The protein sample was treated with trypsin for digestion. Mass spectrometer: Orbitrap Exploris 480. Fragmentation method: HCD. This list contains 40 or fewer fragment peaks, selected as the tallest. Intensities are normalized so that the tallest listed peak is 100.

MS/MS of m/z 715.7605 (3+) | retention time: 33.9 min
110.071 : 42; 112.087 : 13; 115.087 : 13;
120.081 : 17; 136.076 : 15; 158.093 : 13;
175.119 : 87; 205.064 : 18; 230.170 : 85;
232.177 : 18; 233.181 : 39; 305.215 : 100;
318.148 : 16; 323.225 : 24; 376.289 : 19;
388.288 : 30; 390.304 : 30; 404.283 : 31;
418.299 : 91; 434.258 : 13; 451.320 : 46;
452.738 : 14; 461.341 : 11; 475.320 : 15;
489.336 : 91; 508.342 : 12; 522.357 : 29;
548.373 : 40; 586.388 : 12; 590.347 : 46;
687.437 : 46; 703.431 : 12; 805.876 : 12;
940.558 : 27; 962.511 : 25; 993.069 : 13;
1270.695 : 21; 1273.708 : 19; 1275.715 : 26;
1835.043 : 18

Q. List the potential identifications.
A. (tmtpro)-VADISGDTQK(tmtpro)AK(tmtpro)
Match confidence: high, 99%
Runners-up: none found

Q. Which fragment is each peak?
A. 305.215 cleaved tag, 376.289 a1, 404.283 b1, 451.320 y1, 475.320 b2, 522.357 y2, 590.347 b3, 703.431 b4, 962.511 b7

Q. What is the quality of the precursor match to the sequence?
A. A theoretical m/z of 715.7614 puts the error at -1.2 ppm.

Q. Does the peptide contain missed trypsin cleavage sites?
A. 1 found, after K10.

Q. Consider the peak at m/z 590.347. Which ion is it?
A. At m/z 590.347 the ion is b3, which denotes the first 3 residues (VAD), charge 1+.

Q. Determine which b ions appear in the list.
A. b1, b2, b3, b4 and b7.